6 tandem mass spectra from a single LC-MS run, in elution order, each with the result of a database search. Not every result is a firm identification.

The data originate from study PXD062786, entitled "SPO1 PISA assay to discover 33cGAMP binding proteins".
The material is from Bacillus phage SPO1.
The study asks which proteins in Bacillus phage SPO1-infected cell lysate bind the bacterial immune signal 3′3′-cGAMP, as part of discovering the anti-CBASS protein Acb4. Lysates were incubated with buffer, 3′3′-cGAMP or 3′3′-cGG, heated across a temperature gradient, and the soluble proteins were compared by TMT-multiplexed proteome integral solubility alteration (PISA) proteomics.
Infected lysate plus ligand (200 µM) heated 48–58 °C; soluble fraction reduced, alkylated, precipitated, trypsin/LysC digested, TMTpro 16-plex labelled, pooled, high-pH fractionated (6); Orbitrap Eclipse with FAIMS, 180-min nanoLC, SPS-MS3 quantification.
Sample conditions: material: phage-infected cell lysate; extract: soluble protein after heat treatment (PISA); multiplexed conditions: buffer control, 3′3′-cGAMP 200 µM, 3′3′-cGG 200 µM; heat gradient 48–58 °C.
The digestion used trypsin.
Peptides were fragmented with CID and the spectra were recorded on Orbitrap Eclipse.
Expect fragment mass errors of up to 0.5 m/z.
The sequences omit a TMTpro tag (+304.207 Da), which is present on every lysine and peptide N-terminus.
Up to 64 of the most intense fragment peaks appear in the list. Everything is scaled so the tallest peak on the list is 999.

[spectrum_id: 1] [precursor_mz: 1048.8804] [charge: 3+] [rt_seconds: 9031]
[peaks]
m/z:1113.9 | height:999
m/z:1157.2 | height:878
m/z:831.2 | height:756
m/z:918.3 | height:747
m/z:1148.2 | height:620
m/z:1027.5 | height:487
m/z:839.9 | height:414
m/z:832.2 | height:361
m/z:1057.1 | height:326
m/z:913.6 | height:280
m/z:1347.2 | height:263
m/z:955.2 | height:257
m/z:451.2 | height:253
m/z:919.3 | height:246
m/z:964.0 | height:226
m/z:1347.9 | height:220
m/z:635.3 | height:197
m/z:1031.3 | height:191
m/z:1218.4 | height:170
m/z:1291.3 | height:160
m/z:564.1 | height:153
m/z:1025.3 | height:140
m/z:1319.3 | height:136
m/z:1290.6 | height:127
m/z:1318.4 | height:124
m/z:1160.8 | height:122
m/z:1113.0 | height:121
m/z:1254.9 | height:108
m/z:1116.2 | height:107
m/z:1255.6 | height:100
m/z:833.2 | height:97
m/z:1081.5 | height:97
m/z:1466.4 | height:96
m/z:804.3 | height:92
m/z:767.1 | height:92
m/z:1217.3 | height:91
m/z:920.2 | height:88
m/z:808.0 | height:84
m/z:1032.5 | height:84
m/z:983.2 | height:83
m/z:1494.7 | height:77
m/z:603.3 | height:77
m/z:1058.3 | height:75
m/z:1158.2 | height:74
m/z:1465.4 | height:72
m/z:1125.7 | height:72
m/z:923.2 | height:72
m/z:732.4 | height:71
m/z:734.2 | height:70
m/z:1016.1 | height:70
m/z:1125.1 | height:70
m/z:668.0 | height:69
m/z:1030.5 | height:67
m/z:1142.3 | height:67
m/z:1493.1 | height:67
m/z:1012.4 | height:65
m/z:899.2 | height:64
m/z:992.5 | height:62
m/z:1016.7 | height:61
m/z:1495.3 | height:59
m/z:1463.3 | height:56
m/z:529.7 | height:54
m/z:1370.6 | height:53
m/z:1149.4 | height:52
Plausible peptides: {"VGAQNM[Oxidation]HFEESGAFTGEISPVALK isolated at M+1": "secure"}
Neutral mass: 3143.619 Da (M+1 peak)
Identified fragments: 1113.9 b18++ | 1157.2 b19++ | 831.2 y5+ | 918.3 y6+ | 1148.2 b19-H2O++ or b19-NH3++ | 839.9 b13++ | 832.2 y5+ isotope | 1057.1 b17++ | 913.6 b14++ | 1347.2 b23++ | 955.2 b15-NH3++ or b15-H2O++ | 451.2 y1+ | 919.3 y6+ isotope | 964.0 b15++ | 635.3 y3+ | 1031.3 y7+ | 564.1 y2+ | 1290.6 b22++ | 1318.4 y10+ | 1254.9 b21++ | 804.3 b12++ | 1217.3 y9+ | 983.2 b16-H2O++ | 603.3 b8++ | 1465.4 y11+ | 732.4 b10++ | 734.2 y4+ | 992.5 b16++ | 1463.3 b10+ | 529.7 b7++ | 1370.6 y23++

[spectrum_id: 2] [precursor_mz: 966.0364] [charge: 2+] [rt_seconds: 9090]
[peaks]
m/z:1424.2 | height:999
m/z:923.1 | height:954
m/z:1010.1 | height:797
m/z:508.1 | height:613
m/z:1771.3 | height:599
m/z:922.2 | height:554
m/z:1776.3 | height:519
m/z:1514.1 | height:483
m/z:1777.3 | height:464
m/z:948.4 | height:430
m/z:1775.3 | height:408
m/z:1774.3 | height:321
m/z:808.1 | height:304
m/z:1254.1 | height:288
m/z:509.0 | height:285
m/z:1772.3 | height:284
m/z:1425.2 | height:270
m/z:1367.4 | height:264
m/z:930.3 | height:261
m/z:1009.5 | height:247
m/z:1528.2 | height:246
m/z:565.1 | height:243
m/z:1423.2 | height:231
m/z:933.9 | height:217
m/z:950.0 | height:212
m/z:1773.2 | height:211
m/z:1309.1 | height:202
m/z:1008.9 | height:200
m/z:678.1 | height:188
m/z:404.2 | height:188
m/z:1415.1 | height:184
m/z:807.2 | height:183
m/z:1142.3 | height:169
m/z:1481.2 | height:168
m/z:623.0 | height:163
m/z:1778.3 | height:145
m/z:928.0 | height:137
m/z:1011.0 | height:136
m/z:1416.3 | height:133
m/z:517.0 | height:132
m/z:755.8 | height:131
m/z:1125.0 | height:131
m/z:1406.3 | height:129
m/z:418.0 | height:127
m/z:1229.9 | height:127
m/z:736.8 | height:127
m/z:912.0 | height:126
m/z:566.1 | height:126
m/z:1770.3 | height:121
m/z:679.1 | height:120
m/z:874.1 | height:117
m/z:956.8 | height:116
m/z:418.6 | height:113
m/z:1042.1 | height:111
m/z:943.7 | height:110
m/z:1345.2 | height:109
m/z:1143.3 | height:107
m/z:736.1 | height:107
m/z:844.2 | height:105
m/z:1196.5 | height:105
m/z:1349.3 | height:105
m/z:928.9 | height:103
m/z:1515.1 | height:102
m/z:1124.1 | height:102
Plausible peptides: {"LFIEDSGELN[Deamidated]GK": "probable"}
Neutral mass: 1930.058 Da
Identified fragments: 508.1 y2+ | 922.2 y6+ or b5+ | 1009.5 y7+ or b6+ | 565.1 b2+ | 807.2 b4+ | 623.0 y3+ | 418.0 b1+ | 956.8 parent-H2O++ | 736.1 y4+

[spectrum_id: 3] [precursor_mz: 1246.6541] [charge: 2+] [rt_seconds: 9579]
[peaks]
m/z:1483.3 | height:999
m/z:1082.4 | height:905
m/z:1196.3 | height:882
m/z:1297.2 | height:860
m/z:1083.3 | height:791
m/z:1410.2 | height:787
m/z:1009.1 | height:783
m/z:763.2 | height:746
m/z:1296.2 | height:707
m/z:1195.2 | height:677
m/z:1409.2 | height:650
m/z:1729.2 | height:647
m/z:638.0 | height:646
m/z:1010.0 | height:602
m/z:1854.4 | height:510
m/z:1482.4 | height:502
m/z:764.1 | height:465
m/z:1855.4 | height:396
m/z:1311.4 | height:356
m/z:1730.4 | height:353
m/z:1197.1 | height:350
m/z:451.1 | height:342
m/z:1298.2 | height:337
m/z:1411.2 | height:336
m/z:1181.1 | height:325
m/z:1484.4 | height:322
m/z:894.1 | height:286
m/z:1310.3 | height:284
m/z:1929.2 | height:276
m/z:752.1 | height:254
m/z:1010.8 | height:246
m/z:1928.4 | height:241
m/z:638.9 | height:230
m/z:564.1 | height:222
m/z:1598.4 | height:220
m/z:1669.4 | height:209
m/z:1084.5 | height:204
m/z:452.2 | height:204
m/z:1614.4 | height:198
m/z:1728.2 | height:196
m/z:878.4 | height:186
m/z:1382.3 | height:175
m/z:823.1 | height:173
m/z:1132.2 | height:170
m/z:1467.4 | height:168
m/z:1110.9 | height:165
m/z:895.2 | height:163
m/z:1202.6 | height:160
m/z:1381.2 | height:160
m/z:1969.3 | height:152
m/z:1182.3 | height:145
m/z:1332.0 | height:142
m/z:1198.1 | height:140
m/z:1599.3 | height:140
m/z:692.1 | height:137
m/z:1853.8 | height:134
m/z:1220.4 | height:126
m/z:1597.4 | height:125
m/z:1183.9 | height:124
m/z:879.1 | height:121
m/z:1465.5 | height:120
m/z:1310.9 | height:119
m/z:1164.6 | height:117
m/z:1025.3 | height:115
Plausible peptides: {"FADNAADTADIGFDAQLK isolated at M+1": "secure"}
Neutral mass: 2491.294 Da (M+1 peak)
Identified fragments: 1082.4 y7+ | 1009.1 b7+ | 763.2 y4+ | 1296.2 b10+ | 1195.2 y8+ | 1409.2 b11+ | 638.0 b3+ | 1010.0 b7+ isotope | 1482.4 y11+ | 764.1 y4+ isotope | 451.1 y1+ | 894.1 b6+ | 1310.3 y9+ | 752.1 b4+ | 638.9 b3+ isotope | 564.1 y2+ | 878.4 y5+ | 823.1 b5+ | 895.2 b6+ isotope | 692.1 y3+ | 1853.8 y15+ | 1597.4 y12+ | 1465.5 y11-NH3+ | 1025.3 y6+

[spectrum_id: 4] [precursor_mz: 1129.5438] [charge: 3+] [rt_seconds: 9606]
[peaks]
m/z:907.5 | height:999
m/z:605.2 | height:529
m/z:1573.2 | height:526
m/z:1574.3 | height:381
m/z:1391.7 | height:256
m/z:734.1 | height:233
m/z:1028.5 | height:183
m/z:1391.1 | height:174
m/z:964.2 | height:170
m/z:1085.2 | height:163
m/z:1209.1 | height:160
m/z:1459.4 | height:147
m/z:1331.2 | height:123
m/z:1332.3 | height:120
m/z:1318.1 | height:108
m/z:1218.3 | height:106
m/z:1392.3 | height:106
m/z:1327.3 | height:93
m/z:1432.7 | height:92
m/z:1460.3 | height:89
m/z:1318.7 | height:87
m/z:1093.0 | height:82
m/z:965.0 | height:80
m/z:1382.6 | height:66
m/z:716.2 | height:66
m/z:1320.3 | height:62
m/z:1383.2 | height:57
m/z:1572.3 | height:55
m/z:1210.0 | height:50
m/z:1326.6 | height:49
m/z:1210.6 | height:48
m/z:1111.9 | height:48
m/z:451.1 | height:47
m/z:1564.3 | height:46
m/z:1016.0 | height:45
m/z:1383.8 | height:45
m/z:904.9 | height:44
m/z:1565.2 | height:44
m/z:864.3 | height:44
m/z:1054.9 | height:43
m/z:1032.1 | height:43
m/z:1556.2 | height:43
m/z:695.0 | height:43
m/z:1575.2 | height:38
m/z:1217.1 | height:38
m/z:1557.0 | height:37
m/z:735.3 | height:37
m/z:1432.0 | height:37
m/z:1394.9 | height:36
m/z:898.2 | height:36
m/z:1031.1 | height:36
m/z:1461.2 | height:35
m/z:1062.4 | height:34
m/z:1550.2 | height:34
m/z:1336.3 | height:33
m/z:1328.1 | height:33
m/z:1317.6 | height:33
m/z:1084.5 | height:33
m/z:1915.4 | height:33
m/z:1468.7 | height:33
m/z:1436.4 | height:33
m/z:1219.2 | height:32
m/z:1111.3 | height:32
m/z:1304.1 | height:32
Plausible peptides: {"W[Dioxidation]DNDSTYIQNPPFFEEM[Oxidation]SVEPGK": "probable"}
Neutral mass: 3385.610 Da
Identified fragments: 907.5 y13++ | 605.2 y3+ | 1573.2 b10+ | 1574.3 b10+ isotope | 1391.7 b20++ | 734.1 y4+ | 1028.5 y15++ | 964.2 y14++ | 1085.2 y16++ | 1459.4 b9+ | 1331.2 b8+ | 1332.3 b8+ isotope | 1318.1 y20++ or b19-H2O++ | 1218.3 b7+ | 1327.3 b19++ | 1432.7 y22++ | 1460.3 b9+ isotope | 716.2 y4-H2O+ | 451.1 y1+ | 1217.1 y18++ | 735.3 y4+ isotope | 898.2 y13-H2O++ | 1031.1 b14++ | 1219.2 b7+ isotope

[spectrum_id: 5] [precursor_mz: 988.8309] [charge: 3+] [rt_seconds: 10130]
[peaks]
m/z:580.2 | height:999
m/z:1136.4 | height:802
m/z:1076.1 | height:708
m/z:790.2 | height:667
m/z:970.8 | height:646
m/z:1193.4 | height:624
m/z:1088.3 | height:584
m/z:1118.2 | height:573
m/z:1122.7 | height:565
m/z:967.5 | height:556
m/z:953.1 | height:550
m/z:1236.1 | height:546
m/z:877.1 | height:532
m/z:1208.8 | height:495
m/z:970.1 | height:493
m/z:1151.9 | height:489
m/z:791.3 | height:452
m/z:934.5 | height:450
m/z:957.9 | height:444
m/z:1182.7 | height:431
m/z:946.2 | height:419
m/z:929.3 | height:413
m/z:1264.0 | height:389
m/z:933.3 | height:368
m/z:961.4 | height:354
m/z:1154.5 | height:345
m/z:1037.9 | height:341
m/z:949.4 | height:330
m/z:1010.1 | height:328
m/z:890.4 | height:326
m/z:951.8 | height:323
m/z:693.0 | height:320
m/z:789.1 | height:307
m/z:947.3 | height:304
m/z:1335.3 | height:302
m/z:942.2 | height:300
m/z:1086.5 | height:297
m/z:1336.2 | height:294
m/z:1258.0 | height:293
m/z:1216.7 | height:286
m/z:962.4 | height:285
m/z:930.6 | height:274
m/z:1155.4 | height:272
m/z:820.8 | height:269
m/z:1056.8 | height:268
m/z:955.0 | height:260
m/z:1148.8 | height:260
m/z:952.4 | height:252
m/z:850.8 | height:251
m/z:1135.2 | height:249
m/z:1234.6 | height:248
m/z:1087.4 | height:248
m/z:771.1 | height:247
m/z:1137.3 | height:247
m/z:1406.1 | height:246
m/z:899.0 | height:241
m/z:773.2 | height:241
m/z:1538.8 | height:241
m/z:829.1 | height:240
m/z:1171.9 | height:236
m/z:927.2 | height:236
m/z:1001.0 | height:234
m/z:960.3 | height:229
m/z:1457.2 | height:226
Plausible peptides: unknown
Neutral mass: 2963.471 Da

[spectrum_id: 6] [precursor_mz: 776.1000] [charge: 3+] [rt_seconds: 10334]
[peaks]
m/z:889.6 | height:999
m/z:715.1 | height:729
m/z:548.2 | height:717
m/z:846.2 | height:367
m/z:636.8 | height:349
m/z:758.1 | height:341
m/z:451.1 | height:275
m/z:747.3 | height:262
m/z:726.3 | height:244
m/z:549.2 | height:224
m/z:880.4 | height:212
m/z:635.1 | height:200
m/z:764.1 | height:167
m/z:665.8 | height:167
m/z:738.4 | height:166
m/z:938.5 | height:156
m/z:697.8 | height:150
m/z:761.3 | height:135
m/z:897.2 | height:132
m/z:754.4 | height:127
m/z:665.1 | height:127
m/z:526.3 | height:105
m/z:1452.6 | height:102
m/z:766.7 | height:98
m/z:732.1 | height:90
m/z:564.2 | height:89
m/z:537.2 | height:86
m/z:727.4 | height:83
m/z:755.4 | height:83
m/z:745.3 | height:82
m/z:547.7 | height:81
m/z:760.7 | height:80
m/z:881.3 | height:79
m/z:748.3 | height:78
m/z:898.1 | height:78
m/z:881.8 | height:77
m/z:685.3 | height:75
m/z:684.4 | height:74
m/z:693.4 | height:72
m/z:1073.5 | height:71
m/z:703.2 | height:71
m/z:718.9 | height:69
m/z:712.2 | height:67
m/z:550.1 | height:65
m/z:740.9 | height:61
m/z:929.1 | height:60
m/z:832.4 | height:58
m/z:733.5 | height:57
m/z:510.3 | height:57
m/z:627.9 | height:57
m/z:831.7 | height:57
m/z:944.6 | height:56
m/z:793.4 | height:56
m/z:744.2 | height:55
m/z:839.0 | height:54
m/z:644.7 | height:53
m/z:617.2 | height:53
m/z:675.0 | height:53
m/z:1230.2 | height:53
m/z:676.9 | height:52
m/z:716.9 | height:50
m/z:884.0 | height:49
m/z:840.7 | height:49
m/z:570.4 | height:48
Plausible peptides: {"LDGLQLEQAGVDFSPK isolated at M+1": "probable"}
Neutral mass: 2325.278 Da (M+1 peak)
Identified fragments: 889.6 b14++ | 715.1 b11++ | 548.2 y2+ | 846.2 b13++ | 636.8 b9++ | 451.1 y1+ | 549.2 y2+ isotope | 880.4 b14-H2O++ or y5-NH3+ | 635.1 y3+ | 665.8 b10++ | 938.5 b15++ | 897.2 y5+ or y14++ | 537.2 b7++ | 685.3 b4-H2O+ | 1073.5 b7+ | 703.2 b4+ | 944.6 b6+ | 617.2 y3-H2O+